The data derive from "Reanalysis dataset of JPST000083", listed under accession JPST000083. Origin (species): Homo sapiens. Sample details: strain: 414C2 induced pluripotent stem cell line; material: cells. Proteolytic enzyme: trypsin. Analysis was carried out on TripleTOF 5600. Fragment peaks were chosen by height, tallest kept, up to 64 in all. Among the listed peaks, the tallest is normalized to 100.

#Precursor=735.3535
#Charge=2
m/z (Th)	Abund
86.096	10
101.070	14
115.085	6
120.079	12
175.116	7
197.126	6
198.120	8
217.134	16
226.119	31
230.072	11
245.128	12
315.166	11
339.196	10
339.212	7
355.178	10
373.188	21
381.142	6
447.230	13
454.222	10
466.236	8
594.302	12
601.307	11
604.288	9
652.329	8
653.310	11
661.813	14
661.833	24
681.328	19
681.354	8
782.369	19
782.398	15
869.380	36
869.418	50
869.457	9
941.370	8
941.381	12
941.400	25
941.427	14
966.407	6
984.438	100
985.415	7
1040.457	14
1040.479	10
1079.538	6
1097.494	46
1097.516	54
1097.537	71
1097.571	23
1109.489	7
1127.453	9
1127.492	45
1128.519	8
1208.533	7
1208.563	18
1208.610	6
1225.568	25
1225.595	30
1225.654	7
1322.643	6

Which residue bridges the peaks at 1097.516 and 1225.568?
It works out to 128.052, which fits glutamine (Q) (residue mass 128.059).

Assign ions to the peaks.
mz,ion
86.096,immonium L/I
101.070,immonium Q
120.079,immonium F
175.116,y1
217.134,a2
226.119,int(PQ)
245.128,b2
355.178,b3-H2O
373.188,b3
447.230,y4
594.302,y5
601.307,b5
604.288,y11-H2O++
653.310,y12-NH3++
661.813,y12++
681.328,y6
782.369,y7
869.418,y8
984.438,y9
1097.516,y10
1208.563,b11
1225.568,y11
1322.643,y12

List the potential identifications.
FPQLDSTSFANSR, 0.99